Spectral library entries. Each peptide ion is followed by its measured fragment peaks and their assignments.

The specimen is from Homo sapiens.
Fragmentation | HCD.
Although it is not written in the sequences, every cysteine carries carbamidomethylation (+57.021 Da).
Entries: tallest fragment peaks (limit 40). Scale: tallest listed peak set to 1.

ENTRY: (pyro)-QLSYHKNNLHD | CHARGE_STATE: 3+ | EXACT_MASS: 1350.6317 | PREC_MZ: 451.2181
        mass        Abund   Annotation
     110.072         0.46       imm. H
     129.103         0.10
     131.082         0.11
     134.045         0.37          y1+
     136.076         0.58       imm. Y
     141.066         0.09
     159.077         0.09
     185.165         0.42
     197.129         1.00          a2+
     213.160         0.16
     223.108         0.22
     225.124         0.18          b2+
     233.128         0.09
     253.093         0.07      y2-H2O+
     261.124         0.09
     271.104         0.35          y2+
     301.130         0.12      int(YH)
     312.155         0.12          b3+
     326.146         0.14
     357.250         0.10
     370.151         0.09
     370.689         0.08         b6++
     372.699         0.08
     394.161         0.24
     439.217         0.27         y7++
     489.207         0.11
     498.235         0.13          y4+
     507.221         0.12
     520.749         0.09         y8++
     527.283         0.09
     564.266         0.23         y9++
     572.341         0.14
     584.285         0.10          a5+
     604.273         0.07
     607.333         0.15
     609.807         0.08        b10++
     610.307         0.09   b10++ iso1
     612.276         0.28          b5+
     687.367         0.57
     740.370         0.20          b6+
Estimated confidence: confident

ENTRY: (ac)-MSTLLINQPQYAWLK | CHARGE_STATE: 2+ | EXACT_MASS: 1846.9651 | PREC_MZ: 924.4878
        mass        Abund   Annotation
     120.081         0.66
     129.102         0.33      y1-H2O+
     130.086         0.13      y1-NH3+
     136.076         0.39       imm. Y
     146.063         0.16          a1+
     147.113         0.26          y1+
     159.092         0.14       imm. W
     171.113         0.16
     174.058         0.38          b1+
     181.097         0.12
     197.128         0.16
     199.181         0.11   int(LL-CO)
     226.118         0.28      int(QP)
     227.175         0.12      int(LL)
     240.098         0.13
     244.108         0.12
     260.197         0.21          y2+
     272.102         0.22
     297.119         0.19
     301.188         0.20
     326.117         0.51
     343.139         0.15
     344.127         1.00      b3-H2O+
     362.138         0.38          b3+
     389.183         0.15     int(PQY)
     394.143         0.33
     439.201         0.12
     446.278         0.18          y3+
     457.211         0.94      b4-H2O+
     460.217         0.15    int(PQYA)
     475.222         0.56          b4+
     499.290         0.14
     517.312         0.15          y4+
     588.302         0.33          b5+
     680.378         0.13          y5+
     905.487         0.44          y7+
     916.470         0.14
    1099.601         0.26
    1147.585         0.24          y9+
    1260.674         0.18         y10+
Estimated confidence: confident

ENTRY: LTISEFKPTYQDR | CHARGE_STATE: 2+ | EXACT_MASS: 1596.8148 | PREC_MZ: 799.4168
        mass        Abund   Annotation
     120.081         0.08       imm. F
     129.103         0.35
     136.076         0.06       imm. Y
     142.123         0.05
     152.107         0.03
     169.134         0.03
     175.119         0.26          y1+
     183.114         0.04  int(IS-H2O)
     187.145         0.23          a2+
     197.129         0.13      b2-H2O+
     201.124         0.07      int(IS)
     215.140         0.26          b2+
     217.082         0.09      int(SE)
     276.171         0.13      int(FK)
     284.162         0.05 int(TIS-H2O)
     302.171         0.04     int(TIS)
     310.213         0.14      b3-H2O+
     312.156         0.08 int(ISE-H2O)
     330.167         0.04     int(ISE)
     364.151         0.08     int(SEF)
     395.193         0.06
     397.247         0.05      b4-H2O+
     413.204         0.07
     431.215         0.03    int(TISE)
     508.276         0.04
     526.288         0.05      b5-H2O+
     560.270         0.04
     581.268         0.04          y4+
     635.808         0.10        y10++
     682.319         0.04          y5+
     692.346         0.05        y11++
     742.871         0.06        y12++
     762.344         0.04      y6-NH3+
     779.369         1.00          y6+
     890.436         0.03      y7-NH3+
     907.464         0.21          y7+
    1054.536         0.26          y8+
    1183.572         0.13          y9+
    1270.607         0.27         y10+
    1383.677         0.06         y11+
Estimated confidence: confident